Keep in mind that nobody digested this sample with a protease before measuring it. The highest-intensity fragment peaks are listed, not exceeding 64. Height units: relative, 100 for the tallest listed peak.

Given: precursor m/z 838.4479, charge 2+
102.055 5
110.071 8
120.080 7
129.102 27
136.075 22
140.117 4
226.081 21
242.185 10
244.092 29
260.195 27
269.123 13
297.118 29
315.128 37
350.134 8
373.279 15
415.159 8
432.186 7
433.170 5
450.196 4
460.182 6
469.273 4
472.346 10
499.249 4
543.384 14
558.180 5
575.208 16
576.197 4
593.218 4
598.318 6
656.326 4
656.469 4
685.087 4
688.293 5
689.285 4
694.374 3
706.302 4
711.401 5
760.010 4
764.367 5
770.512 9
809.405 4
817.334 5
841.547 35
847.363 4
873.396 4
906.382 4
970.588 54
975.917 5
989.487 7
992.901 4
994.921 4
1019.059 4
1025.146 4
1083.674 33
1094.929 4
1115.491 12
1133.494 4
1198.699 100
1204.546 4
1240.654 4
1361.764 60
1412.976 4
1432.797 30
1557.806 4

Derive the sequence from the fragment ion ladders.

Precursor m/z = 838.4479, charge = 2+, neutral mass = 1674.881 Da.

y series from the C-terminal end, starting value H2O + H+ (19.018):
y2 260.195: +241.177 = a gap that fits K + L/I (order open)
y3 373.279: +113.084 = L/I
y4 472.346: +99.067 = V
y5 543.384: +71.038 = A
y6 656.469: +113.085 = L/I
y7 770.512: +114.043 = N
y8 841.547: +71.035 = A
y9 970.588: +129.041 = E
y10 1083.674: +113.086 = L/I
y11 1198.699: +115.025 = D
y12 1361.764: +163.065 = Y
y13 1432.797: +71.033 = A
From the final y ion to the whole peptide (MH+): 243.09 = a gap that fits D + Q, or E + N, or G + W (order open)

The b ladder begins at 1.007 (a proton) and is read from the N-terminus:
b2 244.092: +243.085 = a gap that fits D + Q, or E + N, or G + W (order open)
b3 315.128: +71.036 = A
b5 593.218: +278.090 = a gap that fits D + Y, or F + M, or M + M(+15.99) (order open)
b6 706.302: +113.084 = L/I
b8 906.382: +200.080 = a gap that fits A + E, or C + P (order open)
b(n) 1204.546: +298.164 = a gap, not read here

Together the steps give [243.085 Da]AYDLEANLAVL[241.177 Da], with each open stretch written as its mass. L stands for leucine or isoleucine, which have the same mass.

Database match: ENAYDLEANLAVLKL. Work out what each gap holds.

EN weighs 243.086, for the gap of 243.085.
KL weighs 241.179, for the gap of 241.177.
Peptide mass: 1674.883 Da (calculated).

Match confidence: very high
Annotated peaks: a1 at 102.055 | immonium Y at 136.075 | b2-H2O at 226.081 | y2-H2O at 242.185 | b2 at 244.092 | y2 at 260.195 | b3-H2O at 297.118 | b3 at 315.128 | internal AYD at 350.134 | y3 at 373.279 | b4-H2O at 460.182 | y4 at 472.346 | y5 at 543.384 | b5-H2O at 575.208 | b5-NH3 at 576.197 | b5 at 593.218 | y6 at 656.469 | b6-H2O at 688.293 | b6 at 706.302 | y7 at 770.512 | b7-H2O at 817.334 | y8 at 841.547 | b8 at 906.382 | y9 at 970.588 | y10 at 1083.674 | b10-H2O at 1115.491 | y11 at 1198.699 | b11 at 1204.546 | y12 at 1361.764 | y13 at 1432.797